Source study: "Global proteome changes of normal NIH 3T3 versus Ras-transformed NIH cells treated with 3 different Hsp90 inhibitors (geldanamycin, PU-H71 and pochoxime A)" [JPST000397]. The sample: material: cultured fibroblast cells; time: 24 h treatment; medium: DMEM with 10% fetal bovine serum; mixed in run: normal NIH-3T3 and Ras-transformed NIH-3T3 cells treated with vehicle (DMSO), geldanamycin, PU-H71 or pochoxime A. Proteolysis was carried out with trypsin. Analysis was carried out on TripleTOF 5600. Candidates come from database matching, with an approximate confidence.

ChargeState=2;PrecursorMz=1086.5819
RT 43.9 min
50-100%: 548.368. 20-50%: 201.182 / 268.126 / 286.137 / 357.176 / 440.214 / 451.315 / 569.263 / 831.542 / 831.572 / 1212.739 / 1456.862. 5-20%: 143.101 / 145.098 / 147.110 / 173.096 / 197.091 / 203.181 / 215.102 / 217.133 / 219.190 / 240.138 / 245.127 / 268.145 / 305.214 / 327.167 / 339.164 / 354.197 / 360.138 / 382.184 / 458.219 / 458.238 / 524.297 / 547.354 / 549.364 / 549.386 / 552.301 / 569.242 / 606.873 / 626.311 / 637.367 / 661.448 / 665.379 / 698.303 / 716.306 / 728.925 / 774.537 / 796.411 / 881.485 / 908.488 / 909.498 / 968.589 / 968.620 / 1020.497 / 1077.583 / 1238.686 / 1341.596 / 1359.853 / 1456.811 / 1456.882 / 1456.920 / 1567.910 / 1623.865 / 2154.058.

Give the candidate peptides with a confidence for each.
[Acetyl]-ATAATEEPFPFHGLLPK[iTRAQ8plex] (near certain, 99%)

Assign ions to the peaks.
{"197.091": "b2-H2O", "215.102": "b2", "217.133": "internal-PF-CO", "245.127": "internal-PF", "268.126": "b3-H2O", "286.137": "b3", "305.214": "intact tag", "339.164": "b4-H2O", "357.176": "b4", "360.138": "internal-TEE", "382.184": "internal-PFH", "440.214": "b5-H2O", "451.315": "y1", "458.219": "b5", "548.368": "y2", "569.263": "b6-H2O", "606.873": "y8^2", "661.448": "y3", "698.303": "b7-H2O", "716.306": "b7", "728.925": "y10^2", "774.537": "y4", "831.572": "y5", "908.488": "y13^2", "968.620": "y6", "1077.583": "parent-H2O^2", "1212.739": "y8", "1341.596": "b12", "1456.862": "y10", "1567.910": "y11-H2O"}

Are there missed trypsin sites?
None.

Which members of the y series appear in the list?
y1, y2, y3, y4, y5, y6, y8, y10 and y13.